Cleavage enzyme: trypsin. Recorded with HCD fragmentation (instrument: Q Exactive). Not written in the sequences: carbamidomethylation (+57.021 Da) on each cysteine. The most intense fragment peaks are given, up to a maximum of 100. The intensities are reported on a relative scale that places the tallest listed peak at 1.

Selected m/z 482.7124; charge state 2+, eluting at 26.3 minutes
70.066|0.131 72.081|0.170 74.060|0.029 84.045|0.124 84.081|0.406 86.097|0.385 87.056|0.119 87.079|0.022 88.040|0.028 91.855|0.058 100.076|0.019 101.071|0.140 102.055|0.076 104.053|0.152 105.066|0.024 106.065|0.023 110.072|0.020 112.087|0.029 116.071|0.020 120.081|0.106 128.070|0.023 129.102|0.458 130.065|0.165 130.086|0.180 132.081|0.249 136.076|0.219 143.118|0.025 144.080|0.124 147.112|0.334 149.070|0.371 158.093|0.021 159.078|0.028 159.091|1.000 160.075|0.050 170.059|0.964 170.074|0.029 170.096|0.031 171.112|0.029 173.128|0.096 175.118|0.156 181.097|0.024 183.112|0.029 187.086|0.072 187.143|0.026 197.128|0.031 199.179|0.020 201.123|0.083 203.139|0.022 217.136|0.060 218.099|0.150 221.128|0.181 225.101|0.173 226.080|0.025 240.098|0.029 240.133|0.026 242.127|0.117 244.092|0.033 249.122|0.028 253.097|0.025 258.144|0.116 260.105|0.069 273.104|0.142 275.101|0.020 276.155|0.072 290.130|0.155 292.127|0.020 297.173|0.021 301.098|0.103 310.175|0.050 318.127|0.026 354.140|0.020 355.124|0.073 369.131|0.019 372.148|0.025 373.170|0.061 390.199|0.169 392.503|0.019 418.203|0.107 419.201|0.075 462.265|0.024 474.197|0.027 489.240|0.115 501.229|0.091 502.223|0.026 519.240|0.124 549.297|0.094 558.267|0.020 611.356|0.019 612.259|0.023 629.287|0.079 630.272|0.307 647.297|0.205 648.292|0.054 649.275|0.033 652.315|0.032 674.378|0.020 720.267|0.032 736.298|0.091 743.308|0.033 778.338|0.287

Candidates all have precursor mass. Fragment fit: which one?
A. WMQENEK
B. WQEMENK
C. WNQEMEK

A fits best. Matched b and y ions per candidate: 7 for A, 3 for B and 3 for C.

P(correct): 99%
Labelled peaks:
  159.091 imm(W)
  129.102 y1-H2O
  84.081 imm(K-NH3)
  147.112 y1
  630.272 y5-NH3
  778.338 y6
  647.297 y5
  130.086 y1-NH3
  390.199 y3
  290.130 a2
  104.053 imm(M)
  101.071 imm(Q)
  519.240 y4
  84.045 imm(E-H2O)
  87.056 imm(N)
  258.144 y2-H2O
  501.229 y4-H2O
  629.287 y5-H2O
  102.055 imm(E)
  276.155 y2
  373.170 y3-NH3
  474.197 parent-NH3++
  318.127 b2
  372.148 internal QEN
  354.140 internal QEN-H2O